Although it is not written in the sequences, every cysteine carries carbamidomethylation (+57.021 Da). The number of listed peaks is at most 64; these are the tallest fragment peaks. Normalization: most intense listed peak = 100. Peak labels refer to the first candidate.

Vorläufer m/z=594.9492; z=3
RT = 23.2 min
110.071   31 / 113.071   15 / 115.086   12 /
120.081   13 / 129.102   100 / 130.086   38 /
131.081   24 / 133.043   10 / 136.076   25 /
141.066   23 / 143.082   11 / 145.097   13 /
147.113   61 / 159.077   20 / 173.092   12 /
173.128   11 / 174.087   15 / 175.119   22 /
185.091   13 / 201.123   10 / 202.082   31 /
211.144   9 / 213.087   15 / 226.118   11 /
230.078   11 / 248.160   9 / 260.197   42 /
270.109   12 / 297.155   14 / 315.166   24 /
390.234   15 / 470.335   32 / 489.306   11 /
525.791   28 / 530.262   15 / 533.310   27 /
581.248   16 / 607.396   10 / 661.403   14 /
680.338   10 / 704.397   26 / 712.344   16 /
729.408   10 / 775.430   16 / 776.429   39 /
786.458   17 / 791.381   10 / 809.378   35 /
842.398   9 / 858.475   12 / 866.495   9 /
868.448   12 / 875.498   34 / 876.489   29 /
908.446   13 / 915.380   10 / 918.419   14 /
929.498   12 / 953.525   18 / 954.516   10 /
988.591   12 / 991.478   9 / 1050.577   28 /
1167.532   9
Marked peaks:
147.113: y1 +K
260.197: y2 +I
470.335: y4 +PI
607.396: y5 +H
866.495: y7 +CV
953.525: y8 +S
1050.577: y9 +P
525.791: y9 2+
159.077: b2 +GT
129.102: y1-H2O
130.086: y1-NH3
141.066: b2-H2O
270.109: b3-H2O
131.081: a2
581.248: PSCVH internal
110.071: Imm-H
133.043: Imm-C(cam)
Top candidate: GTETDNDPSCVHPIIK [almost certain]
Molecular formula: C74H119N21O28S | Calculated monoisotopic mass: 1781.8254 Da | Explained intensity: 40% | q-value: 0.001 | Protein match: Protein PHTF1 (PHTF1, Q9UMS5) | Residues: 219-234 | Species: Homo sapiens | Observed mass: 1781.826 Da
Looks chimeric with: AALAHSEEVTASQVAATK/3 at m/z 595.31, with b2 143.082, y2 248.160, y4 390.234, y5 489.306, b7 680.338, y7 704.397, y8 775.430, b8 809.378, b9 908.446

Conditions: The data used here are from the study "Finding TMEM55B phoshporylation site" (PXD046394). Taxon: Homo sapiens. Sample conditions: strain: U2OS; material: cells; genotype: TMEM55B wild type-GFP expression (adenovirus); extract: GFP pull-down, gel band, chymotrypsin digest. Tandem mass spectra were obtained on Orbitrap Fusion Lumos by means of HCD fragmentation.